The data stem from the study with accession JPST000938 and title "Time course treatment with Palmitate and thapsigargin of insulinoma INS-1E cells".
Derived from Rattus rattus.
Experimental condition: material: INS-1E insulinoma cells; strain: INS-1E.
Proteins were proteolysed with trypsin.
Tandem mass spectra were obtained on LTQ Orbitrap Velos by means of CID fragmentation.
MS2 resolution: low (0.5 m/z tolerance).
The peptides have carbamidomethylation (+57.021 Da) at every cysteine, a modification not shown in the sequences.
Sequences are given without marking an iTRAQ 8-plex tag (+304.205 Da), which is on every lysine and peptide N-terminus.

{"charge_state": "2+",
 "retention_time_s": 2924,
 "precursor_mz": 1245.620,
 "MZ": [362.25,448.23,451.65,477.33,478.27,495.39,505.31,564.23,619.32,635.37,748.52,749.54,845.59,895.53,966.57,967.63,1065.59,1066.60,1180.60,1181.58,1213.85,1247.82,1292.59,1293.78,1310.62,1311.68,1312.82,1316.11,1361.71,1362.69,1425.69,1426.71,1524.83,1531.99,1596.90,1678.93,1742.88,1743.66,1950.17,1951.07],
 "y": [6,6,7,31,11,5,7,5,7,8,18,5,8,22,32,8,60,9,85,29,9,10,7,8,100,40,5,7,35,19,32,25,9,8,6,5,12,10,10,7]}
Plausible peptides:
* GDSALFAVN(deam)GFNM(ox)LINGGSER (high)
Modifications: deamidation on N9 and oxidation on M13 | Elemental formula: C100[13C]7H168N29[15N]O36S | Calculated mass: 2489.2163 Da | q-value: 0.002
Peak labels:
  448.23 y4
  505.31 y5
  619.32 y6
  845.59 y8
  1310.62 y12
  1425.69 y13
  1524.83 y14
  1742.88 y16
  362.25 b1
  477.33 b2
  564.23 b3
  635.37 b4
  748.52 b5
  895.53 b6
  966.57 b7
  1065.59 b8
  1180.60 b9
  1292.59 y12-H2O
  1293.78 y12-NH3
  478.27 b2 isotope
  749.54 b5 isotope
  967.63 b7 isotope
  1066.60 b8 isotope
  1181.58 b9 isotope
  1311.68 y12 isotope
  1426.71 y13 isotope